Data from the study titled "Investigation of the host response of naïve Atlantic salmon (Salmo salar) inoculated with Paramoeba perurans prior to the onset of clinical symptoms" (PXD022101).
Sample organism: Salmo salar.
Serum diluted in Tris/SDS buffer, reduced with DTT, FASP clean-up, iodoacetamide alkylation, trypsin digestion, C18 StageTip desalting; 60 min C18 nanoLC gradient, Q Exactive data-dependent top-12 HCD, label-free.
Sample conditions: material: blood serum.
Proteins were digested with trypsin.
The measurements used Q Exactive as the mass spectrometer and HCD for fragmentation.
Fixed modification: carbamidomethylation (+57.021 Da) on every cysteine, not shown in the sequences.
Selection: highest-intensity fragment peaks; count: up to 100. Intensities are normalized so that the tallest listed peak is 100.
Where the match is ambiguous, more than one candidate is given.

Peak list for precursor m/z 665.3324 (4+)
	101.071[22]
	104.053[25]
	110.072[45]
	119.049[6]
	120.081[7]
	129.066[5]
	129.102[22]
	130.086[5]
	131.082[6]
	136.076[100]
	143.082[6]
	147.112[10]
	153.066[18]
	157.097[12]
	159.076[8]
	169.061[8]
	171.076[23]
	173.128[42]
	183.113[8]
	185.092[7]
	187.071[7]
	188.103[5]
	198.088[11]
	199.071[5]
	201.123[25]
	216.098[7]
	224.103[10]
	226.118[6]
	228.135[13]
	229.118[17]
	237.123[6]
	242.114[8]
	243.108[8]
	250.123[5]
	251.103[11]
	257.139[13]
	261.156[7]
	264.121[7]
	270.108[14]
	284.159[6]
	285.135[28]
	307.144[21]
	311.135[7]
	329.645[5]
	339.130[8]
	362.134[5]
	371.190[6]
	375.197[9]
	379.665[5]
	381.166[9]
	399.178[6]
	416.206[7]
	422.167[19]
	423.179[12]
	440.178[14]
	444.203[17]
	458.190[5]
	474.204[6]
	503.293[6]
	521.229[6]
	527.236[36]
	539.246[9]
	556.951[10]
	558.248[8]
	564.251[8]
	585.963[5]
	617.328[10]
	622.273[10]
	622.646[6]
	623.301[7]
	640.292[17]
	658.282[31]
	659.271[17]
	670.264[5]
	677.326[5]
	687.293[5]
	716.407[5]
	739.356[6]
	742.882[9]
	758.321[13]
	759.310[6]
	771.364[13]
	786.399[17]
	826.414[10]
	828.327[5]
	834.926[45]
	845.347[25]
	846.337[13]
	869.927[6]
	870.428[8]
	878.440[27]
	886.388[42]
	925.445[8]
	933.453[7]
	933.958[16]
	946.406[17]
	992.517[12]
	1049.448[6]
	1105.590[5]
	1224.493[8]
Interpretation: EGTSTVTVQSPSGGQHLFEVNKNNK
Reliability: 0.99
PTMs: none | Formula: C112H180N34O41 | Precursor error: -1.5 ppm | Bonds covered: 13 of 24 | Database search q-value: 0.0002 | Neutral mass: 2657.300 Da
Annotation:
* 147.112 = y1+
* 261.156 = y2+
* 131.082 = y2++
* 375.197 = y3+
* 188.103 = y3++
* 503.293 = y4+
* 617.328 = y5+
* 716.407 = y6+
* 992.517 = y8+
* 1105.590 = y9+
* 742.882 = y13++
* 786.399 = y14++
* 834.926 = y15++
* 556.951 = y15+++
* 878.440 = y16++
* 585.963 = y16+++
* 187.071 = b2+
* 129.102 = y1-H2O+
* 130.086 = y1-NH3+
* 826.414 = y15-NH3++
* 869.927 = y16-NH3++
* 933.453 = y17-H2O++
* 933.958 = y17-NH3++
* 169.061 = b2-H2O+
* 270.108 = b3-H2O+
* 458.190 = b5-H2O+
* 159.076 = a2+
* 224.103 = PSG-H2O internal
* 242.114 = PSG internal
* 243.108 = GGQ internal
* 564.251 = PSGGQH internal
* 101.071 = imm. Q
* 110.072 = imm. H
* 120.081 = imm. F
* 870.428 = y16-NH3++ M+1